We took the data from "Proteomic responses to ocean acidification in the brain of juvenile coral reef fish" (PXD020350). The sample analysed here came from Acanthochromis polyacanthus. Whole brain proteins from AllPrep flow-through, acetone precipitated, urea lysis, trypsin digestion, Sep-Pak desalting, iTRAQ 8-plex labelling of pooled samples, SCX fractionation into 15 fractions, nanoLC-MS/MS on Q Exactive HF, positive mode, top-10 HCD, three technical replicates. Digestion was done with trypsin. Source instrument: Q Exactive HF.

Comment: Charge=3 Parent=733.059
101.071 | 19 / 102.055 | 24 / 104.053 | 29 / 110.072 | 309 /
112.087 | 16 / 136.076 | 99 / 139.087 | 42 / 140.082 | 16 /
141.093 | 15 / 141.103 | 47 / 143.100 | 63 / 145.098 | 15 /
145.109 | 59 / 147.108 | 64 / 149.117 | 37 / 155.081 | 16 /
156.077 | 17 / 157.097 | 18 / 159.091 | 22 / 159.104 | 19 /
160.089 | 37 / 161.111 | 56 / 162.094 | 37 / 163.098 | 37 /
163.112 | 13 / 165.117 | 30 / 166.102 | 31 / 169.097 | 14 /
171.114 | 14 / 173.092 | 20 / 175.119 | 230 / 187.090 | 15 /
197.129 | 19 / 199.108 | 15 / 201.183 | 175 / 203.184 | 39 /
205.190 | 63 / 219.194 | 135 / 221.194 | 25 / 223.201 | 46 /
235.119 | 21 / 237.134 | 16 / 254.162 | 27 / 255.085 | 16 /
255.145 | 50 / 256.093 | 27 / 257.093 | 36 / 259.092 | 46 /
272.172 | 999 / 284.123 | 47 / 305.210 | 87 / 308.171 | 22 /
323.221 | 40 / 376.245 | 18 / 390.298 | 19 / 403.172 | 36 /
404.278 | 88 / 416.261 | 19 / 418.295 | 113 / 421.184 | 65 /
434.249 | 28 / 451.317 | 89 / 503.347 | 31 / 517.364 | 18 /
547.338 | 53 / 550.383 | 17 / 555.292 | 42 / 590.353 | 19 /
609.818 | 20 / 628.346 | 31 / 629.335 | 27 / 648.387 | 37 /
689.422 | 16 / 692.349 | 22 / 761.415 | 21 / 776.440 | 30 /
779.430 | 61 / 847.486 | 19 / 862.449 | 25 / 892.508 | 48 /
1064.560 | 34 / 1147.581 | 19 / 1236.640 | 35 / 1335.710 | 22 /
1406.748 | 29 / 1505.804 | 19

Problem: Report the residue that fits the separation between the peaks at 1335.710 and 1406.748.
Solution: Observed 71.038, residue mass 71.037, matched to alanine (A).

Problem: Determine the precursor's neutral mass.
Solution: From (m/z − 1.00728) × 3 we get 2196.155 Da.

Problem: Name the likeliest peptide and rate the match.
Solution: (+304.21)-IETMLGDTAVAVHPADPR
Match probability: 0.99
Alternative assignments: none

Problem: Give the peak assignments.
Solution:
- immonium E, 102.055
- immonium M, 104.053
- immonium H, 110.072
- immonium R-NH3, 112.087
- PA-CO internal, 141.103
- TA-CO internal, 145.098
- TA-H2O internal, 155.081
- PA internal, 169.097
- LG internal, 171.114
- TA internal, 173.092
- y1, 175.119
- HP internal, 235.119
- VH internal, 237.134
- y2-H2O, 254.162
- y2-NH3, 255.145
- y2, 272.172
- PAD internal, 284.123
- intact tag, 305.210
- AVH internal, 308.171
- a1, 390.298
- b1, 418.295
- HPAD internal, 421.184
- b2, 547.338
- y5, 555.292
- b3, 648.387
- y6, 692.349
- b4-H2O, 761.415
- b4, 779.430
- y8, 862.449
- b5, 892.508
- b7, 1064.560
- b8-H2O, 1147.581
- b9, 1236.640
- b10, 1335.710
- b11, 1406.748
- b12, 1505.804

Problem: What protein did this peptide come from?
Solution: valine--tRNA ligase (A0A3Q1GQA0), residues 554 to 571 (shared; other genes: 1).

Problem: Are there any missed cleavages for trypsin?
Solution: There are none.

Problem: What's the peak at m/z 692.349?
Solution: m/z 692.349 is identified as y6, representing the last 6 residues (HPADPR), charge 1+.